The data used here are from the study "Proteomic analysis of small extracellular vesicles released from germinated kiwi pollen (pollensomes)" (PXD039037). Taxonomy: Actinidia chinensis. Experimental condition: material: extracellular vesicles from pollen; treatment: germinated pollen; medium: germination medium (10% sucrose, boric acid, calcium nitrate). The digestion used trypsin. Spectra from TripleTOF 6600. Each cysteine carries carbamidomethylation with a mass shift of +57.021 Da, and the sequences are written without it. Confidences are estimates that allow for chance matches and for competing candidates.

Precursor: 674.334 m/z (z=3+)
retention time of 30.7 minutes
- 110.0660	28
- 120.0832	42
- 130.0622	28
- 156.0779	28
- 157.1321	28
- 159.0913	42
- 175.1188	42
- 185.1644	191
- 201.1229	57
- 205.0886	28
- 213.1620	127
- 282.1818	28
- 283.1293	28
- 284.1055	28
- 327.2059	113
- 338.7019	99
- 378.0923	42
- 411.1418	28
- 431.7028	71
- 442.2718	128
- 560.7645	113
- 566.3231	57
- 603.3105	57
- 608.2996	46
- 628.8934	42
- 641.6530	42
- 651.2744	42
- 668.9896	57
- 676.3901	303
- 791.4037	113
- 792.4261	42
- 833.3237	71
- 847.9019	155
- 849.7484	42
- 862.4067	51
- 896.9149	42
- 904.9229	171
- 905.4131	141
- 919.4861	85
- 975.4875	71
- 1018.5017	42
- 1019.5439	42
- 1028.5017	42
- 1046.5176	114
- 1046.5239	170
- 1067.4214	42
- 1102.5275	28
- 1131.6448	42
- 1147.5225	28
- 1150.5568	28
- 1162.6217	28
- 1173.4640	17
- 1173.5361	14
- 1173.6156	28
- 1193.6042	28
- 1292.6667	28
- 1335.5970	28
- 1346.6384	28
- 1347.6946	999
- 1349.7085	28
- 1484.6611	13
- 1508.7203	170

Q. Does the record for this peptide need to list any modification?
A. The answer is no.

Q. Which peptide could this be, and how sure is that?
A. VINWCGCIVQDPHPAVR - 0.99

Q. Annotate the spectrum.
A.
y1 +R 175.1188
y4 +PAV 442.2718
y6 +PH 676.3901
y6^2+ 338.7019
y7 +D 791.4037
y8 +Q 919.4861
y10 +IV 1131.6448
y10^2+ 566.3231
y13 +CGC 1508.7203
y14^2+ +W 847.9019
y15^2+ +N 904.9229
b2 +VI 213.1620
b3 +N 327.2059
b9 1102.5275
a2 185.1644
int(CGC) 378.0923
immonium W 159.0913